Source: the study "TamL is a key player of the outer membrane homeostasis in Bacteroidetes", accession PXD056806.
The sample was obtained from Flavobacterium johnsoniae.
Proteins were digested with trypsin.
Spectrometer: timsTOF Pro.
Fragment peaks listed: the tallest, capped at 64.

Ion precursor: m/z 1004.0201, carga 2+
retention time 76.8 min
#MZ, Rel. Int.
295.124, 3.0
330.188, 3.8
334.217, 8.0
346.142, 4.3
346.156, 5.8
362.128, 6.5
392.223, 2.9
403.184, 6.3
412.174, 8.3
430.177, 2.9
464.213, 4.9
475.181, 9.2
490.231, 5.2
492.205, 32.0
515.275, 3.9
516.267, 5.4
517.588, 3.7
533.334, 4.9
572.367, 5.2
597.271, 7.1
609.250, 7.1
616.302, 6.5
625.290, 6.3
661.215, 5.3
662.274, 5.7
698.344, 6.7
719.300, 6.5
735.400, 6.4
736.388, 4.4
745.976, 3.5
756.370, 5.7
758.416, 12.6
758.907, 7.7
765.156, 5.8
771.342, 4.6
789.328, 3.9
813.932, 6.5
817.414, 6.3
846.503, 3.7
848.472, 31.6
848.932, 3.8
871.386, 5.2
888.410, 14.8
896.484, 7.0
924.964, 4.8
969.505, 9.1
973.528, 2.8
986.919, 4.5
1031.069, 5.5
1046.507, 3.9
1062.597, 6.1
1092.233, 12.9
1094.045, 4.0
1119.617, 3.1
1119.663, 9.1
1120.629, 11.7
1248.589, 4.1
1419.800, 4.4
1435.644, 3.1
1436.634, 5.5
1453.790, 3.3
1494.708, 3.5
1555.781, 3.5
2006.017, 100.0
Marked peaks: 533.334 y5+, 735.400 y7+ +SD, 848.472 y8+ +I, 1062.597 y10+ +TL, 1119.617 y11+ +G, 758.416 y15++, 896.484 y17++ +FE, 492.205 b4+, 789.328 b7+ +PEA, 888.410 b8+ +V, 813.932 y16-H2O++, 346.142 b3-NH3+, 475.181 b4-NH3+, 771.342 b7-H2O+, 871.386 b8-NH3+, 464.213 a4+, 403.184 int(SDTV)
What it could be: {"NTFEPEAVGTLISDTVVSK": "90%"}
Modified residues: none; Molecular formula: C88H143N21O32; Theoretical neutral mass: 2006.0208 Da; Bonds covered: 8 of 18; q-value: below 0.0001; Species: Flavobacterium johnsoniae